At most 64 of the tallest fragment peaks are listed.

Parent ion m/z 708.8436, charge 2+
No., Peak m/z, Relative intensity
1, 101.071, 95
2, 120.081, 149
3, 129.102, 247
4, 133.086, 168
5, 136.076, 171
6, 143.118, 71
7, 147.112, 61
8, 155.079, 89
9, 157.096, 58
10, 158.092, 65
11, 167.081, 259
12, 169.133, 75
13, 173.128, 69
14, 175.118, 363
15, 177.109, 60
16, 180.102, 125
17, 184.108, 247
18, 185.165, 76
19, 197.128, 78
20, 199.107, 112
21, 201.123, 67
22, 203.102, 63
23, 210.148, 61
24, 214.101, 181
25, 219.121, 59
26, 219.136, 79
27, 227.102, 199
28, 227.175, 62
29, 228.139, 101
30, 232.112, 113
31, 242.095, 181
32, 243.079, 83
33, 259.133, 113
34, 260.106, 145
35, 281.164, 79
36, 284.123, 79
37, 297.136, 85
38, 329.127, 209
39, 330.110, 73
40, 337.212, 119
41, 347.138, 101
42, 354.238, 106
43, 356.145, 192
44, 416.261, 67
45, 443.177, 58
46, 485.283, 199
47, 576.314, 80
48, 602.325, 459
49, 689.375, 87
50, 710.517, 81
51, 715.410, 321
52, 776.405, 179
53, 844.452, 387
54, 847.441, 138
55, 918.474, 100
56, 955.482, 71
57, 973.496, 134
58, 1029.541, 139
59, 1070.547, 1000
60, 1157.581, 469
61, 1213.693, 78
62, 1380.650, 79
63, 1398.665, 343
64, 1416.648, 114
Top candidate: QMSPEEIGEQLR
Certainty: 99%
Modified residues: none; Calculated monoisotopic mass: 1415.6715 Da; Mass error: +0.8 ppm; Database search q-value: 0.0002; Source protein: Uncharacterized protein (LOC112294052, A0A2K1L365); Location: 119-130; Order taken from the database: Q1-M2, G8-E9, Q10-L11
Fragment ions: 101.07 a1; 158.09 y1-NH3; 175.12 y1; 199.11 PE-CO internal; 227.10 PE internal; 232.11 a2; 242.10 b2-H2O; 243.08 b2-NH3; 260.11 b2; 329.13 b3-H2O; 330.11 b3-NH3; 347.14 b3; 356.15 PEE internal; 416.26 y3; 443.18 SPEE internal; 602.33 y5; 715.41 y6; 844.45 y7; 955.48 y8-H2O; 973.50 y8; 1070.55 y9; 1157.58 y10

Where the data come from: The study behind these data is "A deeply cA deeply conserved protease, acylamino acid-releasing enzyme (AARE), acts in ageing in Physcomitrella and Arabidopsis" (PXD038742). The study examines the role of acylamino acid-releasing enzymes (AARE), proteases acting on oxidized proteins, in plant ageing in the moss Physcomitrella and in Arabidopsis. Proteomics here covers immunoprecipitations of Citrine-tagged PpAARE isoforms from Physcomitrella protonema to identify the tagged protein and its interaction partners, including other AARE isoforms. Sample details: organism: Physcomitrella patens. Peptides were produced with trypsin as the protease. The instrument used was Q Exactive.